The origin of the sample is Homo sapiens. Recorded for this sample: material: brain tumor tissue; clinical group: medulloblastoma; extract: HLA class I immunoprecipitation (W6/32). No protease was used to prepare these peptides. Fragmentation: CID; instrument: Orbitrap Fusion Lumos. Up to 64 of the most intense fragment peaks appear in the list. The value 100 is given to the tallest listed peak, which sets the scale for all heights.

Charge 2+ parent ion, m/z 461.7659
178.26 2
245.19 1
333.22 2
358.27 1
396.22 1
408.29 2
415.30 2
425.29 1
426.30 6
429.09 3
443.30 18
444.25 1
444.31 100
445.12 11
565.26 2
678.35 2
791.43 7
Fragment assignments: 245.19: y2 +LI; 358.27: y3 +L; 565.26: b5; 678.35: b6 +L; 791.43: b7 +L
Proposed peptide: SQYSVLLI
P(correct): 0.70
Competing matches: SQYVSLLI 0.10
Precursor neutral mass: 921.517 Da